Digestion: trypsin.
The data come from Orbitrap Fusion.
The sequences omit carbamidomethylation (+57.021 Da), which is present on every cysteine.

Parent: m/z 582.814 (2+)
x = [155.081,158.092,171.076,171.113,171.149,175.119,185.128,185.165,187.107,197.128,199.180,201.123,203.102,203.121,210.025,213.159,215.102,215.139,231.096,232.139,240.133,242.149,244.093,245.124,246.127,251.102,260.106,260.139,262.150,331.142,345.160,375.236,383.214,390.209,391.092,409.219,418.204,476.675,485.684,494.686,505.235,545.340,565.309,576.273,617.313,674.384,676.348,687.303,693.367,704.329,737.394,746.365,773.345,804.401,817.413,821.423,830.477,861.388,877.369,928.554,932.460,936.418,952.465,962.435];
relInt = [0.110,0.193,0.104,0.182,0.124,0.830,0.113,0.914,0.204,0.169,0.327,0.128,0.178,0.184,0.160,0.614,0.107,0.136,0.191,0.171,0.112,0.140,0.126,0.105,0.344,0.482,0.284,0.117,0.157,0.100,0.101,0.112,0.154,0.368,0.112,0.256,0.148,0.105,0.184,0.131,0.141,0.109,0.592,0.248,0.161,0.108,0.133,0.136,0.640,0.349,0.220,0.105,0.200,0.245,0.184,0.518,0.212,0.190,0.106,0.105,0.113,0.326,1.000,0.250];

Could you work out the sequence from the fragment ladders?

The precursor at m/z 582.814 with charge 2+ has a neutral mass of 1163.613 Da.

y series, read from the C-terminus, starting from water plus a proton (19.018):
y1 175.119: +156.101 = R
y2 262.150: +87.031 = S
y3 409.219: +147.069 = F
y? 565.309: +156.090 = tentatively R, or G + V, order unknown
y? 693.367: +128.058 = Q
y? 821.423: +128.056 = Q
y? 952.465: +131.042 = M
Remaining mass between the last y ion and MH+: 212.16 = tentatively L/I + V, order unknown

Partial sequence: [212.16 Da]MQQ[156.090 Da]FSR.

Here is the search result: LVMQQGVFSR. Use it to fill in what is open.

The gap of 212.16 is LV, calculated 212.152.
The gap of 156.090 is GV, calculated 156.090.
The peptide's calculated mass is 1163.612 Da.

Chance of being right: 99%
Fragment annotation: y1 (175.119), y2 (262.150), y3 (409.219), y5 (565.309), y6 (693.367), y7 (821.423), y8 (952.465), b2 (213.159), y1-17 (158.092), y2-17 (245.124), y7-17 (804.401), a2 (185.165), internal MQ (260.106)
Another precursor seems to contribute: QITVDCDVIQADGGTR/3 at m/z 583.28, with b2 (242.149), y4 (390.209), y5 (505.235), y6 (576.273), y7 (704.329), y8 (817.413)